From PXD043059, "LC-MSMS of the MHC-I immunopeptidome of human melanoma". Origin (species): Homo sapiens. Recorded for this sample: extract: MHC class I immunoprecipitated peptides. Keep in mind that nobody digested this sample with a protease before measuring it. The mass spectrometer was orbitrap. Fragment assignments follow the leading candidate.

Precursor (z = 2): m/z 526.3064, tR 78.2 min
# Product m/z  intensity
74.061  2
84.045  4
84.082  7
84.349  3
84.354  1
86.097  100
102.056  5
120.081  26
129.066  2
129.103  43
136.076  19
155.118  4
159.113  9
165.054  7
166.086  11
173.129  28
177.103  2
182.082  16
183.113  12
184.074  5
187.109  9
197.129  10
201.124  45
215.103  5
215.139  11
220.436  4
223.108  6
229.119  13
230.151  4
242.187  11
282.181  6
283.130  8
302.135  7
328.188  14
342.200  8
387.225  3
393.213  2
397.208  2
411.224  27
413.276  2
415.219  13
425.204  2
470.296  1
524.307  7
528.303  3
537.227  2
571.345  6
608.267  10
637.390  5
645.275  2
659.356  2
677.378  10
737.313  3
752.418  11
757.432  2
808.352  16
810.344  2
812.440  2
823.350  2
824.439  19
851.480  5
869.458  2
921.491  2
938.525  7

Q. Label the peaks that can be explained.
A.
74.061 → T immonium
84.082 → K-NH3 immonium
86.097 → L/I immonium
136.076 → Y immonium
159.113 → internal SV-CO
173.129 → a2
182.082 → y1
183.113 → b2-H2O
187.109 → internal SV
201.124 → b2
215.103 → internal VD
229.119 → internal DL
230.151 → internal KT
242.187 → internal IK
282.181 → b3-H2O
283.130 → y2
302.135 → internal SVD
328.188 → internal VDL
342.200 → internal DLI
387.225 → a4
393.213 → y3-H2O
397.208 → b4-H2O
411.224 → y3
415.219 → b4
470.296 → internal DLIK
524.307 → y4
528.303 → b5
637.390 → y5
752.418 → y6
851.480 → y7
921.491 → y8-NH3
938.525 → y8

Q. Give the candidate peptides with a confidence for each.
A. LSVDLIKTY
Assignment confidence: firm

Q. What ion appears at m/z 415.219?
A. m/z 415.219 is due to b4, that is, the first 4 residues (LSVD), charge 1+.

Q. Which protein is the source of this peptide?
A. Dual specificity tyrosine-phosphorylation-regulated kinase 1A (DYRK1A, Q13627), residues 96 to 104 (shared; other genes: 1).

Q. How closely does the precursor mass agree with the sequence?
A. From the calculated m/z, 526.3053, an error of +2.0 ppm follows.